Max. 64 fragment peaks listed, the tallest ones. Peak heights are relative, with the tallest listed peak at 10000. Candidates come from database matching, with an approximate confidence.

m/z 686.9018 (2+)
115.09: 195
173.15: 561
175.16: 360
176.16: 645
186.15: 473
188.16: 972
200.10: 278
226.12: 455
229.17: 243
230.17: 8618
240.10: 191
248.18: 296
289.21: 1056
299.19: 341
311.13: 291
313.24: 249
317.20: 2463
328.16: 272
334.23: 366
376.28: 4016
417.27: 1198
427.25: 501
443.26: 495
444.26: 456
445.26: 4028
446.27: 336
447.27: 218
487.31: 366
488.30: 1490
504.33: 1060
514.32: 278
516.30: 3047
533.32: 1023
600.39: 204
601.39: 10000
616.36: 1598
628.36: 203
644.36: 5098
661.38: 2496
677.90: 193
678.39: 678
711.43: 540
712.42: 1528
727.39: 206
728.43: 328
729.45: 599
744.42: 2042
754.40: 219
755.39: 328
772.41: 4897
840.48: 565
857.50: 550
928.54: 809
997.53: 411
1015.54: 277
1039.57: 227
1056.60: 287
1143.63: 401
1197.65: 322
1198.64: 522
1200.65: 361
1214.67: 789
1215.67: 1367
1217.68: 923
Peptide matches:
1. [TMT6plex]-SQAQQPQK[TMT6plex] (high, 99%)
PTMs: a TMT 6/10/11-plex tag on the N-terminus and a TMT 6/10/11-plex tag on K8 | Formula: C53[13C]8H103N15[15N]2O18 | Error: +1.0 ppm | Explained intensity: 78% | Protein's organism: Homo sapiens | Observed mass: 1371.789 Da
Labelled peaks: 200.10 [internal QA] | 226.12 [internal QP] | 230.17 [intact tag] | 289.21 [a1] | 317.20 [b1] | 328.16 [internal QAQ] | 376.28 [y1] | 417.27 [a2] | 427.25 [b2-H2O] | 445.26 [b2] | 487.31 [y2-NH3] | 488.30 [a3] | 504.33 [y2] | 516.30 [b3] | 601.39 [y3] | 616.36 [a4] | 644.36 [b4] | 677.90 [parent-H2O^2+] | 678.39 [parent-NH3^2+] | 711.43 [y4-H2O] | 712.42 [y4-NH3] | 729.45 [y4] | 744.42 [a5] | 754.40 [b5-H2O] | 755.39 [b5-NH3] | 772.41 [b5] | 840.48 [y5-NH3] | 857.50 [y5] | 928.54 [y6] | 997.53 [b7] | 1039.57 [y7-NH3] | 1056.60 [y7]

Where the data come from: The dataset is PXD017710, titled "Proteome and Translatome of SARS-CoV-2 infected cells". The analysed material came from Homo sapiens. The protein sample was treated with trypsin for digestion. Measured on Q Exactive HF (HCD).